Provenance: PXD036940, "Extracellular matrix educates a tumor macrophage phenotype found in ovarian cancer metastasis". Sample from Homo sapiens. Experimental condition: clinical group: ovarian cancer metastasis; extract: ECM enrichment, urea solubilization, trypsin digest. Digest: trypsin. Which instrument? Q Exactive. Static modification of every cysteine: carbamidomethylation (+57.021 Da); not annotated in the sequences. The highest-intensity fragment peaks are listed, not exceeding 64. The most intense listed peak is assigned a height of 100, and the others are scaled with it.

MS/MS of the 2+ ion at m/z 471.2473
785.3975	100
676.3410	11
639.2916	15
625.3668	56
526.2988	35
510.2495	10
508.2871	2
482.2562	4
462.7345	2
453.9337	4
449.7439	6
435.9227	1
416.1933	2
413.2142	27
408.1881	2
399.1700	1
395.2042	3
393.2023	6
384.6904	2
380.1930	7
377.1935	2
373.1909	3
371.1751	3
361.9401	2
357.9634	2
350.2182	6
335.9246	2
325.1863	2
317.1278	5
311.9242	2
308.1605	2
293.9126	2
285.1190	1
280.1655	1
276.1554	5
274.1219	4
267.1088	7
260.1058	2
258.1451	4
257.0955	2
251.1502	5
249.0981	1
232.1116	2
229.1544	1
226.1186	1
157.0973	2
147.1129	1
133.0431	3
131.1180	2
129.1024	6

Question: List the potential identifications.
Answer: [Carbamyl]-LCVLHEK
Assignment confidence: probable, 85%
Could also be: none

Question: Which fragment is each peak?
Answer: y1 147.1129; y2 276.1554; y3 413.2142; y4 526.2988; y5 625.3668; y6 785.3975; y6²⁺ 393.2023; b1 157.0973; b2 317.1278; b3 416.1933; y2-H2O 258.1451; y3-H2O 395.2042; y4-H2O 508.2871; y6-NH3²⁺ 384.6904; a1 129.1024; p-NH3²⁺ 462.7345; CV-CO internal 232.1116; HE-H2O internal 249.0981; LH internal 251.1502; CV internal 260.1058; HE internal 267.1088; VLH internal 350.2182; CVL internal 373.1909; LHE internal 380.1930; CVLH internal 510.2495; immonium C(cam) 133.0431

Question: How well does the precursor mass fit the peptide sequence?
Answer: Theoretical m/z = 471.2473, thus error = 0.0 ppm.

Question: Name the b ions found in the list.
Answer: b1, b2 and b3.